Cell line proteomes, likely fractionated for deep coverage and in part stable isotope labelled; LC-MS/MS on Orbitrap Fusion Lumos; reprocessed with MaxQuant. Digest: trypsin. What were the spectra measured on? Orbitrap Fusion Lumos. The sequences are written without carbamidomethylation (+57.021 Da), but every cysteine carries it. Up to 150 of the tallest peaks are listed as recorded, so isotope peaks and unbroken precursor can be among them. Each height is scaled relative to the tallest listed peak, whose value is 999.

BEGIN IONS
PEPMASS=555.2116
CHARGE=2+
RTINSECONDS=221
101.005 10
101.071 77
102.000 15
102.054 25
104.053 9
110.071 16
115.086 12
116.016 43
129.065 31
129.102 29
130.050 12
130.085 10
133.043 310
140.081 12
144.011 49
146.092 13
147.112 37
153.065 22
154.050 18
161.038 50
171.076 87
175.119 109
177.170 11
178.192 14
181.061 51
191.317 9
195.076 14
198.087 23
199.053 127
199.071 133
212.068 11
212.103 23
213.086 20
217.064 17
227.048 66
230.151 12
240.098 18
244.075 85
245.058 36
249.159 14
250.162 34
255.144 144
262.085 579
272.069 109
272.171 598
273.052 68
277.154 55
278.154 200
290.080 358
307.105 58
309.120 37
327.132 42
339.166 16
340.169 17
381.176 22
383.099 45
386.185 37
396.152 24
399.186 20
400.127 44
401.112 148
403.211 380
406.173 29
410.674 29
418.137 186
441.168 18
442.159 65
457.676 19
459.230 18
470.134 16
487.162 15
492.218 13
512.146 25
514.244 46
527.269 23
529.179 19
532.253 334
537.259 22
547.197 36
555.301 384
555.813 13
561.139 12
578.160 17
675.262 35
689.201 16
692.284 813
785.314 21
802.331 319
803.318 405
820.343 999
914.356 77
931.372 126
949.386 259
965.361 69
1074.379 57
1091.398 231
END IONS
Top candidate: CEQCEMPR
Estimated probability: 0.99
PTMs: only the fixed ones | Chemical formula: C41H68N14O16S3 | Theoretical neutral mass: 1108.4100 Da | Intensity explained: 69% | Backbone bonds with an ion: 7 of 7
Peak assignments:
  101.07 Imm-Q
  102.05 Imm-E
  104.05 Imm-M
  133.04 a1
  175.12 y1
  255.14 y2-NH3
  262.09 a2
  272.07 b2-H2O
  272.17 y2
  290.08 b2
  386.19 y3-NH3
  400.13 b3-H2O
  401.11 b3-NH3
  403.21 y3
  410.67 y6 2+
  418.14 b3
  514.24 y4-H2O
  532.25 y4
  561.14 b4-NH3
  675.26 y5-NH3
  689.20 b5-H2O
  692.28 y5
  802.33 y6-H2O
  803.32 y6-NH3
  820.34 y6
  931.37 y7-H2O
  949.39 y7